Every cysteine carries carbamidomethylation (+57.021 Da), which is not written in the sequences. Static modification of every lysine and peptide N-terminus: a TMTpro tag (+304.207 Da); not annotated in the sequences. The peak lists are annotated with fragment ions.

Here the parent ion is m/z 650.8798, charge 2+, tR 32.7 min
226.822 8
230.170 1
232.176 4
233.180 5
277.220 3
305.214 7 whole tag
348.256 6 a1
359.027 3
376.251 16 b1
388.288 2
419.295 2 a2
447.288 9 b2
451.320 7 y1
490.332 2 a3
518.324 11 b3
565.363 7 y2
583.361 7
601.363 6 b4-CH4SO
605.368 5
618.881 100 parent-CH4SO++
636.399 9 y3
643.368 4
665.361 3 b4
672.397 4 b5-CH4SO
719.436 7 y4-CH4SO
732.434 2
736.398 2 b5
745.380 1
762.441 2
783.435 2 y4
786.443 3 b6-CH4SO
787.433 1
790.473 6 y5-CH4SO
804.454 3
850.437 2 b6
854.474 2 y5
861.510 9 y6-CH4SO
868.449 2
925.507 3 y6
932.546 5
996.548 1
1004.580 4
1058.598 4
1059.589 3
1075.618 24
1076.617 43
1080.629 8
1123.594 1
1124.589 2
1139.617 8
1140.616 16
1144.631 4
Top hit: AAAM[Oxidation]ANK
Confidence in the match: 99%
Molecular formula: C43[13C]14H99N11[15N]4O16S; Theoretical neutral mass: 1299.7466 Da; Matched intensity: 56%; Bonds covered: 6 of 6; Measured neutral mass: 1299.745 Da

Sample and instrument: Protein cleavage by trypsin. MS instrument: Orbitrap Fusion Lumos.